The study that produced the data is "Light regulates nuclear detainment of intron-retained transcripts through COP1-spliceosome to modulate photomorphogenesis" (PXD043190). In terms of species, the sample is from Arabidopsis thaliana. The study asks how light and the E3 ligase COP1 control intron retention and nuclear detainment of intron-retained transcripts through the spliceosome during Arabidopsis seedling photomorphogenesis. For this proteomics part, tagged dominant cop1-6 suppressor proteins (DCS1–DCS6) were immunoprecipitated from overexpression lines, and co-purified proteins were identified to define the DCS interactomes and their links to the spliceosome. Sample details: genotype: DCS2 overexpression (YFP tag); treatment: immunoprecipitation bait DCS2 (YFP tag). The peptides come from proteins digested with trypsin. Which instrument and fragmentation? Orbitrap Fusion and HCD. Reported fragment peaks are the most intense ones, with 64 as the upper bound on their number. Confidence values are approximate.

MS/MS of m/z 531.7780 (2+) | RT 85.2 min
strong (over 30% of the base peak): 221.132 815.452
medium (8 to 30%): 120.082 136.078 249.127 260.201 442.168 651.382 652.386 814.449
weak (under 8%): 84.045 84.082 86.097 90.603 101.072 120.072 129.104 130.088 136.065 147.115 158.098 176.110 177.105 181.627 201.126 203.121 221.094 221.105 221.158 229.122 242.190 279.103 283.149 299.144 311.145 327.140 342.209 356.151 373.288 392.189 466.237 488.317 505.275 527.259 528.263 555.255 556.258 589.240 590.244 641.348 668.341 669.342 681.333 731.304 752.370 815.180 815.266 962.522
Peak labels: 147.115 is y1, 260.201 is y2, 373.288 is y3, 488.317 is y4, 651.382 is y5, 814.449 is y6, 249.127 is b2, 129.104 is y1-H2O, 130.088 is y1-NH3, 242.190 is y2-H2O, 221.132 is a2, 201.126 is int. DI-CO, 229.122 is int. DI, 279.103 is int. YD, 283.149 is int. FY-CO, 299.144 is int. YY-CO, 311.145 is int. FY, 327.140 is int. YY, 342.209 is int. DIL, 392.189 is int. YDI, 442.168 is int. YYD, 505.275 is int. YDIL, 555.255 is int. YYDI, 589.240 is int. FYYD, 84.082 is immonium K-NH3, 86.097 is immonium L/I, 120.082 is immonium F, 136.078 is immonium Y
Proposed peptide: TFYYDILK, probability 99%
Elemental formula: C53H75N9O14
Monoisotopic mass: 1061.5433 Da
Matched intensity: 67%
Cleavages seen: 6 of 7
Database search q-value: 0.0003
From protein: Magnesium protoporphyrin IX methyltransferase, chloroplastic (CHLM, Q9SW18)
Order not fixed by the main ion series: T1-F2